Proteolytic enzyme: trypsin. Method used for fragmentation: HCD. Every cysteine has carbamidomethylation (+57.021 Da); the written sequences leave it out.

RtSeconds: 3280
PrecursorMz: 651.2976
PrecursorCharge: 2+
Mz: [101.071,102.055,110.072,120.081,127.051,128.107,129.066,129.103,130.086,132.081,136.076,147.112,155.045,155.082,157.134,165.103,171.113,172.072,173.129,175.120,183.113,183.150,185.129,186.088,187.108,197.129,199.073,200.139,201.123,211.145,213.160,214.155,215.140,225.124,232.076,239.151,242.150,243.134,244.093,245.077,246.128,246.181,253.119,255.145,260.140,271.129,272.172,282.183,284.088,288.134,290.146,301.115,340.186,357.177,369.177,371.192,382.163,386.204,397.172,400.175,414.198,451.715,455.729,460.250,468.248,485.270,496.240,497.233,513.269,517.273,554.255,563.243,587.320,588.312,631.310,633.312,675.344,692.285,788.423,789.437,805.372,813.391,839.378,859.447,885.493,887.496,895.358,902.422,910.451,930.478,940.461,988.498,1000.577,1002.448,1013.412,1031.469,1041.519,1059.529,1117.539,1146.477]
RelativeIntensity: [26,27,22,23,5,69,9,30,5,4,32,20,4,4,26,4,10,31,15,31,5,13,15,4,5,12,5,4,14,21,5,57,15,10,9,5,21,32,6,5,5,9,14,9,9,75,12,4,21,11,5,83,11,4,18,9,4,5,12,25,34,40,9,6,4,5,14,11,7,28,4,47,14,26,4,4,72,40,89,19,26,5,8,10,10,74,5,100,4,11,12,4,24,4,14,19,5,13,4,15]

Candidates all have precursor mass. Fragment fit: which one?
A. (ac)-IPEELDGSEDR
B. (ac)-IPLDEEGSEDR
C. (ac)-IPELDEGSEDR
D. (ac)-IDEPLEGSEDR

Candidate D, (ac)-IDEPLEGSEDR. The b and y ions that match come to 4 for A, 5 for B, 5 for C and 10 for D.

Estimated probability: 0.99
Peak assignments: 102.055 is E immonium | 128.107 is a(1)+ | 175.120 is y(1)+ | 243.134 is a(2)+ | 253.119 is b(2)-H2O+ | 271.129 is b(2)+ | 290.146 is y(2)+ | 340.186 is internal EPL | 382.163 is b(3)-H2O+ | 400.175 is b(3)+ | 451.715 is y(8)++ | 563.243 is y(5)+ | 692.285 is y(6)+ | 805.372 is y(7)+ | 902.422 is y(8)+ | 1031.469 is y(9)+